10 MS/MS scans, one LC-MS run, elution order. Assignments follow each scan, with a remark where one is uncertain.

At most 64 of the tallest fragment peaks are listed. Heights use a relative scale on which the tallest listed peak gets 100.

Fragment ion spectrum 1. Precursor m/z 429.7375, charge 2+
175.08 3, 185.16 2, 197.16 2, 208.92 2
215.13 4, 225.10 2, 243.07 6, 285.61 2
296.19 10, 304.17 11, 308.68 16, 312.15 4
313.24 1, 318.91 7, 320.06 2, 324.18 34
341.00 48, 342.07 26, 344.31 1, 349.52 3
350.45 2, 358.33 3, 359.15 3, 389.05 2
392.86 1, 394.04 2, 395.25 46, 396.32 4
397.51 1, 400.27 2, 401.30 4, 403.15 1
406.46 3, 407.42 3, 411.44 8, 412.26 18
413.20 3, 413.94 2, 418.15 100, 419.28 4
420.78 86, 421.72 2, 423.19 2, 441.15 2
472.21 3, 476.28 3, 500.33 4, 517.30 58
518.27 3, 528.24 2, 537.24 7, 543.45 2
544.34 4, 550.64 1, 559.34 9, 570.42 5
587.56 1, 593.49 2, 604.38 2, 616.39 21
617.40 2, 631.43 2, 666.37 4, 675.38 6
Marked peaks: 175.08 y1 +R; 304.17 y2 +E; 418.15 y3 +N; 517.30 y4 +V; 616.39 y5 +V; 308.68 y5++; 243.07 b2 +EL; 225.10 b2-H2O; 324.18 b3-H2O; 537.24 b5-H2O; 666.37 b6-H2O; 215.13 a2; 420.78 prec-H2O++; 419.28 y3 13C; 518.27 y4 13C; 617.40 y5 13C
Leading candidate: ELVVNER
How sure: strong
Modifications: none; Monoisotopic mass: 857.4607 Da; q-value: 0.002; Order taken from the database: E1-L2

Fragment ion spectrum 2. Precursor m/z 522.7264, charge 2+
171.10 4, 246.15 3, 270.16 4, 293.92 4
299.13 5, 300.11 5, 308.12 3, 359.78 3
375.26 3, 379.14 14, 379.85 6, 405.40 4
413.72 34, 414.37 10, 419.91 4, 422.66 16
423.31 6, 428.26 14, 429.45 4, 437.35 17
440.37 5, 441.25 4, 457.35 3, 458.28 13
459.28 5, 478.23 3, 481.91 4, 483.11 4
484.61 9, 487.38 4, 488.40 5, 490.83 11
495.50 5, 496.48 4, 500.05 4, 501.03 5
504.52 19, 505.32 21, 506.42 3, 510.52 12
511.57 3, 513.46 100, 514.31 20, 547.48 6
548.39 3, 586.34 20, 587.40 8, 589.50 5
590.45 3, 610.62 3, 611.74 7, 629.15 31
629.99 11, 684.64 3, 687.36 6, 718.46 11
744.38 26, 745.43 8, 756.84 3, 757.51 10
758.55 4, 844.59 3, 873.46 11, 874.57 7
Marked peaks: none
Leading candidate: unassigned

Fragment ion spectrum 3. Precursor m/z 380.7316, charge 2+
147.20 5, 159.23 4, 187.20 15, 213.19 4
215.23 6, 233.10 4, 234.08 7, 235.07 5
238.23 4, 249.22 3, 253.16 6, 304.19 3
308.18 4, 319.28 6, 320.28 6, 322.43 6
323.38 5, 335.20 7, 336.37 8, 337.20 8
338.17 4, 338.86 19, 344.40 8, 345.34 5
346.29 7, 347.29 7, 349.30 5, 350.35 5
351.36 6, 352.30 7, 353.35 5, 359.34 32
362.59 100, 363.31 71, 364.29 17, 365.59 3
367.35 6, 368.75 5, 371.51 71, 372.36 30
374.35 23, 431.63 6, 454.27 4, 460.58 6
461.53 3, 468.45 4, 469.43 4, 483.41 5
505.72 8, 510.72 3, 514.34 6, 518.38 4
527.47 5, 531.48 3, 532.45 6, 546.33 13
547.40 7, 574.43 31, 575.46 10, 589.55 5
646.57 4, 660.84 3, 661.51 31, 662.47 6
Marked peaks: 147.20 y1 +K; 347.29 y3 +LS; 574.43 y5 +NL; 661.51 y6 +S; 187.20 b2 +VS; 527.47 b5 +NLL; 159.23 a2; 371.51 prec-H2O++; 575.46 y5 13C; 662.47 y6 13C
Leading candidate: VSNLLSK
How sure: strong
Modifications: none; Monoisotopic mass: 759.4491 Da; Order taken from the database: N3-L4

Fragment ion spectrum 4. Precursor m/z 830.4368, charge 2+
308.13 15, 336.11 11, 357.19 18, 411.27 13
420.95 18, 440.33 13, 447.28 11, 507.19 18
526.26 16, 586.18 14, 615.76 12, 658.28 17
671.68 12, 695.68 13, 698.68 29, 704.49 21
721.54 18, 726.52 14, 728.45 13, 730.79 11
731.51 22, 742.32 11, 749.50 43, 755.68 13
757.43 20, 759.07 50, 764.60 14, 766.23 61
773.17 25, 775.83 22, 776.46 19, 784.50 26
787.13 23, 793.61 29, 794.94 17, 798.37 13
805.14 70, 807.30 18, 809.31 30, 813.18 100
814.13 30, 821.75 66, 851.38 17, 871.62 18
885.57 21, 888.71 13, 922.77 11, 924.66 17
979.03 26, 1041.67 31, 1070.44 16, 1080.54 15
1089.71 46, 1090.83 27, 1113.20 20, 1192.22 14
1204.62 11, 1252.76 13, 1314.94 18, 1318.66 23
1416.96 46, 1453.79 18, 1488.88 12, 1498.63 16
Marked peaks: 888.71 y8; 1089.71 y10 +SN; 1416.96 y13 +VNN; 773.17 y14++ +K; 658.28 b6; 885.57 b8 +NL; 871.62 y8-NH3; 440.33 b4-NH3; 821.75 prec-H2O++; 1090.83 y10 13C
Leading candidate: DKVNNSNLQNSVTVK
How sure: moderate

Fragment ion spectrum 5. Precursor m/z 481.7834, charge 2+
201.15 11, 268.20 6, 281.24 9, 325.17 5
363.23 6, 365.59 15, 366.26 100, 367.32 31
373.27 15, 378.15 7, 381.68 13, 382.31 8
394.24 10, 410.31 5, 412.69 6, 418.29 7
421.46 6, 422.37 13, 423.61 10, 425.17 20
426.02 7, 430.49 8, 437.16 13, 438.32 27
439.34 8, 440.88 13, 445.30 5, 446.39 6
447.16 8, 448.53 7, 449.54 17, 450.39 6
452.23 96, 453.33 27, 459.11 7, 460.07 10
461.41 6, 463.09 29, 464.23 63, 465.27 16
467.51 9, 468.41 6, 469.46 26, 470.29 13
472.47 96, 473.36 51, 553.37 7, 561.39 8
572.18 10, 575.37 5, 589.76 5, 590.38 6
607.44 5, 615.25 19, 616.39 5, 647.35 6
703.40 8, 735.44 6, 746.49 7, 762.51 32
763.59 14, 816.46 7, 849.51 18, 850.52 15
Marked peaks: 373.27 y3 +IIK; 615.25 y5 +EI; 762.51 y6 +M[+15.9949]; 381.68 y6++; 849.51 y7 +S; 425.17 y7++; 201.15 b2 +LS; 590.38 b5 +M[+15.9949]EI; 703.40 b6 +I; 816.46 b7 +I; 459.11 b4-H2O; 572.18 b5-H2O; 472.47 prec-H2O++; 616.39 y5 13C; 763.59 y6 13C
Leading candidate: LSM[+15.9949]EIIIK
How sure: strong
Modifications: oxidation on M3; Monoisotopic mass: 961.5518 Da; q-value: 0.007; Order taken from the database: E4-I5

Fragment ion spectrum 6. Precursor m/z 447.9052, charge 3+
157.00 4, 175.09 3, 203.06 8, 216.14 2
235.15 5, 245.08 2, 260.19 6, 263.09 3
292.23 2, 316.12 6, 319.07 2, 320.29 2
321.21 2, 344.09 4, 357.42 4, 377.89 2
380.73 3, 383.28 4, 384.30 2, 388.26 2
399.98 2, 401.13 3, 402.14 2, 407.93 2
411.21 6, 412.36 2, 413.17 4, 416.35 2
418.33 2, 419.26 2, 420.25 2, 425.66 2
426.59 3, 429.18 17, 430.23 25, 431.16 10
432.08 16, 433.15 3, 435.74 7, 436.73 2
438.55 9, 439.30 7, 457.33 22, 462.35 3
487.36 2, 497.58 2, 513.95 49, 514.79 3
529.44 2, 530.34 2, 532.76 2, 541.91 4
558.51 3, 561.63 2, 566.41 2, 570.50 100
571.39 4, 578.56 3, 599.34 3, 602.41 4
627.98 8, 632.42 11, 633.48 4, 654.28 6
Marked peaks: 260.19 y2 +LK; 599.34 y5 +SHD; 457.33 y8++ +TNV; 513.95 y9++ +I; 570.50 y10++ +L; 627.98 y11++ +D; 203.06 b2 +SD; 316.12 b3 +L; 429.18 b4 +I; 411.21 b4-H2O; 175.09 a2
Leading candidate: SDLITNVSHDLK
How sure: strong
Modifications: none; Monoisotopic mass: 1340.6936 Da; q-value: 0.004; Order taken from the database: T5-V7, S8-D10, L11-K12

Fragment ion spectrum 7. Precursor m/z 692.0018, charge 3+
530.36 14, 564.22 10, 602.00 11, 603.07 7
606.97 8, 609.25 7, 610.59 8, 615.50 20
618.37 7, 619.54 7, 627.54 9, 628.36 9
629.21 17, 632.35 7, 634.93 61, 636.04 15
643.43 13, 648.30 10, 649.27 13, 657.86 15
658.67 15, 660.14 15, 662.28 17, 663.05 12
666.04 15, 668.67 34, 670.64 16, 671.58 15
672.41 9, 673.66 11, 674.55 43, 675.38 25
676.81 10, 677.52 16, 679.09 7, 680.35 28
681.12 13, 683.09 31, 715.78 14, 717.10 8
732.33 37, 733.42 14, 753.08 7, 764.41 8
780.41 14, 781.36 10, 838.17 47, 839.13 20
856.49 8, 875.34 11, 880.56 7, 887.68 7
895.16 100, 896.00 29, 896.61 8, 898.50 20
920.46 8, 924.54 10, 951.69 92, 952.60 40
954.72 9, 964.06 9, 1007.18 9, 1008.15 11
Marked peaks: 618.37 y5; 732.33 y6 +N; 602.00 y10++; 658.67 y11++ +L; 715.78 y12++ +D; 780.41 y13++ +E; 838.17 y14++ +D; 895.16 y15++ +N; 951.69 y16++ +L; 634.93 y16+++; 668.67 y17+++ +T; 615.50 b11++; 733.42 y6 13C
Leading candidate: ATLNDEDLNKDINEDLNK
How sure: very strong
Modifications: none; Monoisotopic mass: 2072.9862 Da; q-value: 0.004; Order taken from the database: N9-D11, E14-K18

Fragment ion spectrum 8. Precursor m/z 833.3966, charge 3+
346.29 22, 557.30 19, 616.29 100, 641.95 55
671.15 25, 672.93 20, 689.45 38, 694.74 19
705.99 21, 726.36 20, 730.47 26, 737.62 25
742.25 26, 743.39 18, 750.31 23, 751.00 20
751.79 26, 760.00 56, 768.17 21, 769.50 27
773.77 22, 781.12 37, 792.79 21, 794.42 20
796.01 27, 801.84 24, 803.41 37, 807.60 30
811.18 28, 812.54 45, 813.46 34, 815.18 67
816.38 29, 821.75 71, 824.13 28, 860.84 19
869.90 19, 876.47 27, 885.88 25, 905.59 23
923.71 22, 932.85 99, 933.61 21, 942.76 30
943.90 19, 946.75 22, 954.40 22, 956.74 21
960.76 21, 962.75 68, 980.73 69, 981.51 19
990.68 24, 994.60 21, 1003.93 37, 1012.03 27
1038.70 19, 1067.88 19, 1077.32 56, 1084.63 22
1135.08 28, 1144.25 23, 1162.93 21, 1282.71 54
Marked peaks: 346.29 y3 +GNR; 689.45 y6 +TLE; 923.71 y8 +YA; 980.73 y9 +G; 557.30 b5; 760.00 b14++; 1077.32 b20++; 1162.93 b22++ +GN; 751.00 b14-H2O++; 742.25 b7 or y13++; 869.90 b16++ or y16-H2O++; 905.59 b17++ or y8-H2O
Leading candidate: VNDEVANTATFENIGYATLEGNR
How sure: strong
Modifications: none; Monoisotopic mass: 2497.1721 Da; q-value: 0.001; Order taken from the database: V1-V5, A6-I14, Y16-A17, T18-E20, G21-N22

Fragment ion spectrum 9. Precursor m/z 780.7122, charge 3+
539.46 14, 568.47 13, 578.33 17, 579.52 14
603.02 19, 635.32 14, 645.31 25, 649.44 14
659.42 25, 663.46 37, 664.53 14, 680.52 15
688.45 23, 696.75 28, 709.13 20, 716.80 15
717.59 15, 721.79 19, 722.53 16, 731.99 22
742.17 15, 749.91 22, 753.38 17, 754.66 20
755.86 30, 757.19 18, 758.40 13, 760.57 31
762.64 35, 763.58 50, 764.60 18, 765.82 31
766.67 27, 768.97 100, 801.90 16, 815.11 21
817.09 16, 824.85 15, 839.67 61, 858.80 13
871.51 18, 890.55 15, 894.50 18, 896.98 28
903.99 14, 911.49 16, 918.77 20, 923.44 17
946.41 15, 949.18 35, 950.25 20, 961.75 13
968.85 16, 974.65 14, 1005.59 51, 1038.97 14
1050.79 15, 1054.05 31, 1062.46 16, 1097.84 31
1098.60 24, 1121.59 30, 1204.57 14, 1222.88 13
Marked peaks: 663.46 y7; 890.55 y9 +NL; 1005.59 y10 +D; 696.75 y14++; 1121.59 b11; 839.67 b16++; 896.98 b17++ +D; 1097.84 b22++; 664.53 y7 13C
Leading candidate: TDGDFSVNITATLDNLDAGTATK
How sure: strong
Modifications: none; Monoisotopic mass: 2339.1129 Da; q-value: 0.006; Order taken from the database: T1-I9, T10-A11, T12-L13, N15-L16, A18-T22

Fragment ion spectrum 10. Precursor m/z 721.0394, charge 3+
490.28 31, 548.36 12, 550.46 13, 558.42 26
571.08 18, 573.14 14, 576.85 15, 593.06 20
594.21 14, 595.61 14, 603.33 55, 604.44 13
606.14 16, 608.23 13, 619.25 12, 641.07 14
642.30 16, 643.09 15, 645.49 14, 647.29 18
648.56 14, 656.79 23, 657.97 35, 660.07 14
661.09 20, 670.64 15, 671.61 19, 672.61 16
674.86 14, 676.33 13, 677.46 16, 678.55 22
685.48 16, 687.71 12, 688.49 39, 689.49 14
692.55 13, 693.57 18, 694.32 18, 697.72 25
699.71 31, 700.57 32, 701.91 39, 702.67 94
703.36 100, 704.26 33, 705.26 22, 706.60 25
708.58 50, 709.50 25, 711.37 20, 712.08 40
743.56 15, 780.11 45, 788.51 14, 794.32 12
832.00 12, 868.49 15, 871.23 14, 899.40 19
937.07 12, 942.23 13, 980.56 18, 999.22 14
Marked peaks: 490.28 y4; 603.33 y5 +I; 780.11 b14++; 657.97 b12-H2O++; 604.44 y5 13C
Leading candidate: ELNFAIVDEVDSILIDEAR
How sure: weak

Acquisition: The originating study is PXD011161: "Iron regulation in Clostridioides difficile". In terms of species, the sample is from Clostridioides difficile 050-P50-2011. Sample details: material: cells (cytoplasmic proteome); genotype: wild type; treatment: high iron; dose: 15 µM iron; time: exponential growth phase; medium: Clostridium difficile minimal medium (CDMM). Protease for the digest: trypsin. Run on LTQ Orbitrap Elite, fragmented with CID. Fragment masses are of low resolution, good to about 0.5 m/z.